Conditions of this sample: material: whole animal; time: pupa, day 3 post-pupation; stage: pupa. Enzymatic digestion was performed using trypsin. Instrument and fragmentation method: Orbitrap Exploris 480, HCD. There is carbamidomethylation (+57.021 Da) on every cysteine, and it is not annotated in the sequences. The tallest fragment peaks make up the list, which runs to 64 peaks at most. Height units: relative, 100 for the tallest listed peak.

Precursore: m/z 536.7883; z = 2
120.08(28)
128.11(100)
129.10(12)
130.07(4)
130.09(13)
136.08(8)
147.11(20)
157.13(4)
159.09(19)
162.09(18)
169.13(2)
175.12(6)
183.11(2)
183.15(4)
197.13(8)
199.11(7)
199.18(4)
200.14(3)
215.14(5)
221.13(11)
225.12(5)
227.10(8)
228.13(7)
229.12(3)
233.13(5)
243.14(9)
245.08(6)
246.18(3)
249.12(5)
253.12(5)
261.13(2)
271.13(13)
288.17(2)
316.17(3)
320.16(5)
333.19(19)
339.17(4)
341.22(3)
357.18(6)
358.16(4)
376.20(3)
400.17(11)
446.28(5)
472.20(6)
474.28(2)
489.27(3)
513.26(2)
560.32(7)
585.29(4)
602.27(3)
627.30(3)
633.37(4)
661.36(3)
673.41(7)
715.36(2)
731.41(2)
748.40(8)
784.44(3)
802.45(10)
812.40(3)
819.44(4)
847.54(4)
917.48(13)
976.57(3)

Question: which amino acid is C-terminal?
K = lysine.

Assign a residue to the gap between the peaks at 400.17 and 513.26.
The step is 113.09; leucine or isoleucine (L/I) has residue mass 113.08 and matches it.

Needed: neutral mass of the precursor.
1071.562 Da, the result of (m/z minus 1.00728) times 2.

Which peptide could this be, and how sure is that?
{"[Acetyl]-LDELNLWK": "85%"}

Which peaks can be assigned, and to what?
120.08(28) [unknown]
128.11(100) [a1]
129.10(12) [y1-H2O]
130.07(4) [unknown]
130.09(13) [y1-NH3]
136.08(8) [unknown]
147.11(20) [y1]
157.13(4) [unknown]
159.09(19) [imm W]
162.09(18) [unknown]
169.13(2) [unknown]
175.12(6) [unknown]
183.11(2) [unknown]
183.15(4) [unknown]
197.13(8) [unknown]
199.11(7) [unknown]
199.18(4) [unknown]
200.14(3) [int(LN-CO)]
215.14(5) [unknown]
221.13(11) [unknown]
225.12(5) [unknown]
227.10(8) [unknown]
228.13(7) [int(LN)]
229.12(3) [unknown]
233.13(5) [unknown]
243.14(9) [a2]
245.08(6) [int(DE)]
246.18(3) [unknown]
249.12(5) [unknown]
253.12(5) [b2-H2O]
261.13(2) [unknown]
271.13(13) [b2]
288.17(2) [unknown]
316.17(3) [y2-NH3]
320.16(5) [unknown]
333.19(19) [y2]
339.17(4) [int(ELN-H2O)]
341.22(3) [int(LNL)]
357.18(6) [int(ELN)]
358.16(4) [int(DEL)]
376.20(3) [unknown]
400.17(11) [b3]
446.28(5) [y3]
472.20(6) [int(DELN)]
474.28(2) [unknown]
489.27(3) [unknown]
513.26(2) [b4]
560.32(7) [y4]
585.29(4) [unknown]
602.27(3) [unknown]
627.30(3) [b5]
633.37(4) [unknown]
661.36(3) [unknown]
673.41(7) [y5]
715.36(2) [unknown]
731.41(2) [unknown]
748.40(8) [unknown]
784.44(3) [y6-H2O]
802.45(10) [y6]
812.40(3) [unknown]
819.44(4) [unknown]
847.54(4) [unknown]
917.48(13) [y7]
976.57(3) [unknown]

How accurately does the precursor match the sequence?
Calculated m/z 536.7873 implies an error of +1.8 ppm.

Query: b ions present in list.
b2, b3, b4 and b5.